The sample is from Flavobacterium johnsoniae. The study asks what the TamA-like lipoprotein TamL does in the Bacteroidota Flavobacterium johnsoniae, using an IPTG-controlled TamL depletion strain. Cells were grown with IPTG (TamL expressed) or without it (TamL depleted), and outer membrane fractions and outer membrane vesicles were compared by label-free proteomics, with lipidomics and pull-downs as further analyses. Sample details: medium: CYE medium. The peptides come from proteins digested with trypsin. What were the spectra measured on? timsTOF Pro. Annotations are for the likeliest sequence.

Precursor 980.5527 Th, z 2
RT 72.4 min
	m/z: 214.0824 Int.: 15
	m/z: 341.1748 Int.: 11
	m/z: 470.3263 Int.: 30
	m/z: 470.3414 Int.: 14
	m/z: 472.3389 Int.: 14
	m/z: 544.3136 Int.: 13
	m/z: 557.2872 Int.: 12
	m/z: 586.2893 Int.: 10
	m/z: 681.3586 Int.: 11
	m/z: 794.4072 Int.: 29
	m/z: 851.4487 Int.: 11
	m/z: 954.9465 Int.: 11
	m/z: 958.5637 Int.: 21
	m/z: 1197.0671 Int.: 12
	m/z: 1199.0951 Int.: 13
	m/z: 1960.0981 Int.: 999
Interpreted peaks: y4 at 470.3263; y8 at 958.5637; b13^2+ at 681.3586; b15^2+ at 794.4072; precursor at 1960.0981
Interpretation: SGLVSVTMARPYVEPILK, 60%
Neutral mass: 1959.091 Da